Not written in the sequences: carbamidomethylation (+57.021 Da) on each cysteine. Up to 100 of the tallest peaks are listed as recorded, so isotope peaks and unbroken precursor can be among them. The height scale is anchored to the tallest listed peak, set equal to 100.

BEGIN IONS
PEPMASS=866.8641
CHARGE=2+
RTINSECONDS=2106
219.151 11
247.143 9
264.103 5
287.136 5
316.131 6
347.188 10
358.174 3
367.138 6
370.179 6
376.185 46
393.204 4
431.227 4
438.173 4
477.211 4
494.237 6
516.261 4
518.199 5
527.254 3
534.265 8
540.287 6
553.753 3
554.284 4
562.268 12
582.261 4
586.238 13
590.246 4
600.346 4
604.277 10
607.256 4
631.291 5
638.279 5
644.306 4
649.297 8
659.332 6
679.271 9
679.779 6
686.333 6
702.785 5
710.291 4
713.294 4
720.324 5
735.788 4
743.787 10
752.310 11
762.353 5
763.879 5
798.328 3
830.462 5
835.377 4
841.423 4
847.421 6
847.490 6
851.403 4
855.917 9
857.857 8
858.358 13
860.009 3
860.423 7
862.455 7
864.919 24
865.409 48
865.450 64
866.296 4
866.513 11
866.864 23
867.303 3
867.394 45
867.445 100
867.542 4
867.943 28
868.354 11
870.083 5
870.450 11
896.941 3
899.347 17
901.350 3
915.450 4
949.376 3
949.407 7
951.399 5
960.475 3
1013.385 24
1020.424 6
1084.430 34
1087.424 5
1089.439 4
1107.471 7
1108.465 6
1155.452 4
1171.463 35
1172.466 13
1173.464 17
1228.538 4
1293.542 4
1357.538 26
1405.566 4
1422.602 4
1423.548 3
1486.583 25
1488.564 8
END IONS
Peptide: FVEWSANM[Oxidation]M[Oxidation]EEEAK - 99%
Precursor error: +0.9 ppm; Intensity explained: 37%; Stretches of unproven order: F1-V2, M9-E11, E12-K14
Assignments: 376.185 b3, 1171.463 y10, 1084.430 y9, 1357.538 y11, 1486.583 y12, 1013.385 y8, 866.864 prec++, 1173.464 y10 iso2, 899.347 y7, 858.358 prec-NH3++, 1172.466 y10 iso1, 586.238 y10++, 562.268 b4, 219.151 a2, 752.310 y6, 743.787 y12++, 347.188 y3, 247.143 b2, 679.271 y11++, 649.297 b5, 857.857 prec-H2O++, 1020.424 y9-CH4SO, 720.324 b6, 631.291 b5-H2O, 1293.542 y11-CH4SO, 358.174 b3-H2O

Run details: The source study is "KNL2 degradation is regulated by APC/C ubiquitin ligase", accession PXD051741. The analysed material came from Arabidopsis thaliana. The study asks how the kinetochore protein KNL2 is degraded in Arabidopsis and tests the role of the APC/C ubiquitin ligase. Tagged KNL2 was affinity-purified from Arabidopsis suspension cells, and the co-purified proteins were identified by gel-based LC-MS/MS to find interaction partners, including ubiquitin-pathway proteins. Sample conditions: extract: IgG bead affinity purification, in-gel tryptic digest. The enzyme used for digestion was trypsin. Source instrument: maXis.